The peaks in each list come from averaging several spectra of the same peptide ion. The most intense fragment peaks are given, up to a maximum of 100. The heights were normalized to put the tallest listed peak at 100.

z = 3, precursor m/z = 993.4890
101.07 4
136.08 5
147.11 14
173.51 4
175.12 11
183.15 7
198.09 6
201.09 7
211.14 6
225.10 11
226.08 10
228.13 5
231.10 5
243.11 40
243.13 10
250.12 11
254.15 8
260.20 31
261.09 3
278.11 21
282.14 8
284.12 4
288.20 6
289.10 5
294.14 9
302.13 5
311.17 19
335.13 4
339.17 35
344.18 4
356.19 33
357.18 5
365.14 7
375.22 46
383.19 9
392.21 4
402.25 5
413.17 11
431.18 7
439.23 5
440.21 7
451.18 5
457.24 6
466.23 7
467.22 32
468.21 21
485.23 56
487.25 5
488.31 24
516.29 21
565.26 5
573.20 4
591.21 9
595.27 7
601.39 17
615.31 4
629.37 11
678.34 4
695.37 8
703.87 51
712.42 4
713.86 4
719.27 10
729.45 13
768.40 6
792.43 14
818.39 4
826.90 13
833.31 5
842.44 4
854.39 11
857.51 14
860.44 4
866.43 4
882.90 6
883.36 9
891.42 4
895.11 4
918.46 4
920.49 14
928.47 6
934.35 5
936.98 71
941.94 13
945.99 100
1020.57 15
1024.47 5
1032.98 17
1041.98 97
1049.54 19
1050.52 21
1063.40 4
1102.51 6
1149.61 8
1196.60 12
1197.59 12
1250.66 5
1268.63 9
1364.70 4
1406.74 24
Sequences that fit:
* EQLQQIRAETEC[+57.0215]QNTEYQQLLDIK [98%]
Modified residues: carbamidomethylation on C12
Theoretical neutral mass: 2977.4451 Da
Order not shown by the fragments: E1-R7, A8-E9, C12-Q13
Fragment matches: immonium Q at 101.07, immonium Y at 136.08, y1 at 147.11, y2 at 260.20, internal-AET-H2O at 284.12, internal-AET at 302.13, y3 at 375.22, internal-AETE at 431.18, y4 at 488.31, y5 at 601.39, y6-NH3 at 712.42, y6 at 729.45, y13-NH3++ at 818.39, y13++ at 826.90, y7 at 857.51, y14-NH3++ at 882.90, y14++ at 891.42, y15++ at 941.94, y8 at 1020.57, y17-H2O++ at 1032.98, y17++ at 1041.98, y9 at 1149.61, y10 at 1250.66, y11 at 1364.70

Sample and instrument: Species of origin: Homo sapiens. Fragmentation technique: HCD.